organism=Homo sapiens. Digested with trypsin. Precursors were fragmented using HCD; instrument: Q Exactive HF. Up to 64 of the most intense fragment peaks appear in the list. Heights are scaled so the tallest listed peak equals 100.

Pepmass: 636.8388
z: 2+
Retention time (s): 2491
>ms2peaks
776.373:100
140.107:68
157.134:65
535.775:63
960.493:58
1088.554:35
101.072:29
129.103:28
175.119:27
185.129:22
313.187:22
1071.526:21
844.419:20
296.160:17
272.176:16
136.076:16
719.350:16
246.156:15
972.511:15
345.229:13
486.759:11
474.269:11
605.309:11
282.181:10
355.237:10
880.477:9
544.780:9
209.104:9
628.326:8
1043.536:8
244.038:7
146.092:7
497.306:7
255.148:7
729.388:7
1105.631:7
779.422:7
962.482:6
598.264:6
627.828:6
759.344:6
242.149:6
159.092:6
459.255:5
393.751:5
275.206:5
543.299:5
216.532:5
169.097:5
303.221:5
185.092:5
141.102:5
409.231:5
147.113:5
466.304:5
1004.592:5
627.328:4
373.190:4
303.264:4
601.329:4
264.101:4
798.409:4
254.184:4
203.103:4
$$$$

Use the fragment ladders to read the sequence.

A neutral mass of 1271.663 Da follows from the precursor at m/z 636.8388 with charge 2+.

y series, C-terminal residue first, counted from water plus a proton (19.018):
y1 175.119: +156.101 = R
y2 246.156: +71.037 = A
y3 345.229: +99.073 = V
y4 474.269: +129.040 = E
y5 605.309: +131.040 = M
y6 719.350: +114.041 = N
y7 776.373: +57.023 = G
y? 960.493: +184.120 = a gap that may be A + L/I (this step gives no order)
y? 1088.554: +128.061 = Q
From the last y ion to the intact peptide (MH+): 184.12 = a gap that may be A + L/I (this step gives no order)

b ions, from the N-terminus, starting at a proton (1.007):
b2 185.129: +184.122 = a gap that may be A + L/I (this step gives no order)
b3 313.187: +128.058 = Q
b? 497.306: +184.119 = a gap that may be A + L/I (this step gives no order)

Sequence with mass gaps: <184.122>Q<184.119>GNMEVAR.

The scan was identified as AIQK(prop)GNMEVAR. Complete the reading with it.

184.122: AI, 184.121 by calculation
184.119: K(prop), 184.121 by calculation
The peptide's calculated mass is 1271.666 Da.

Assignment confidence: highly likely
Assignments: 101.072 immonium Q, 157.134 a2, 175.119 y1, 185.129 b2, 242.149 int(IQ), 246.156 y2, 296.160 b3-NH3, 313.187 b3, 345.229 y3, 474.269 y4, 497.306 b4, 535.775 y9-H2O++, 544.780 y9++, 605.309 y5, 628.326 p-NH3++, 719.350 y6, 759.344 y7-NH3, 776.373 y7, 960.493 y8, 1071.526 y9-NH3, 1088.554 y9